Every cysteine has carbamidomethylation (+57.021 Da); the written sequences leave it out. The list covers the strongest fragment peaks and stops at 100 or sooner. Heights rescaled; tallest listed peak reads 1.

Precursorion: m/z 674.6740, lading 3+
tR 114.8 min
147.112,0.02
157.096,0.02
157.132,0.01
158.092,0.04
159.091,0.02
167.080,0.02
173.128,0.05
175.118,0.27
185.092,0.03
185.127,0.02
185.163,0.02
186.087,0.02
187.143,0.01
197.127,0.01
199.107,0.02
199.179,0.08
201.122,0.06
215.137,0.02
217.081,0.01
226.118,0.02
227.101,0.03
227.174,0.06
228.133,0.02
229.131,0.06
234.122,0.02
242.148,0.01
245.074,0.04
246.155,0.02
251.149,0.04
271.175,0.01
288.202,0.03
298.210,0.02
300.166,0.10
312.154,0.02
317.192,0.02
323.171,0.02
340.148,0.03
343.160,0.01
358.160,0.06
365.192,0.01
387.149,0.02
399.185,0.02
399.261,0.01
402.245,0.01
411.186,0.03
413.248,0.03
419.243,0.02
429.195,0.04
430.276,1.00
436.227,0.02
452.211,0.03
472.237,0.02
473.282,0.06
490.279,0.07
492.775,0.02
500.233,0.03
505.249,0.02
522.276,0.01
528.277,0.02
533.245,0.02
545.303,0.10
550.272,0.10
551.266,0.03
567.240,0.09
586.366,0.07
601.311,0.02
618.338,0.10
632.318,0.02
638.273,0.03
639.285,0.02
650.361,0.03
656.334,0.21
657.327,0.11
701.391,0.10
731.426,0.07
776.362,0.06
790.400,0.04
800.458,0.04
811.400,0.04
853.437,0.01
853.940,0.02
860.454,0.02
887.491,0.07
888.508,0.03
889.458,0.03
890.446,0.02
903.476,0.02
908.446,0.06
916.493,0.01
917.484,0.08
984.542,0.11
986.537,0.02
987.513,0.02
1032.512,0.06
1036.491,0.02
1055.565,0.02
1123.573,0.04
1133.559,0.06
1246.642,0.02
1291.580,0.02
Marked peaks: 175.118 (y1), 288.202 (y2), 419.243 (y3), 490.279 (y4), 618.338 (y5), 731.426 (y6), 917.484 (y8), 1032.512 (y9), 1133.559 (y10), 1246.642 (y11), 251.149 (b2), 365.192 (b3), 436.227 (b4), 550.272 (b5), 776.362 (b7), 889.458 (b8), 1291.580 (b12), 158.092 (y1-NH3), 271.175 (y2-NH3), 601.311 (y5-NH3), 533.245 (b5-NH3), 522.276 (a5)
Best candidate: IHNANPELTDGQ[Deamidated]IQAMLR (confidence 0.98)
Calculated monoisotopic mass: 2021.0000 Da; Precursor error: +0.1 ppm; Intensity explained: 24%; Backbone bonds with an ion: 14 of 17; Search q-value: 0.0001; Source protein: Acetyl-CoA carboxylase 1 (Acaca, Q5SWU9); Location: 2231-2248; Taxon: Mus musculus

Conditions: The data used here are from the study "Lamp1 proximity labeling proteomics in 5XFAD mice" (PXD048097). Sample from Mus musculus. Experimental condition: treatment: proximity labeling with Lamp1 bait. Protease: trypsin. The instrument in this experiment was Q Exactive; ions were fragmented by HCD.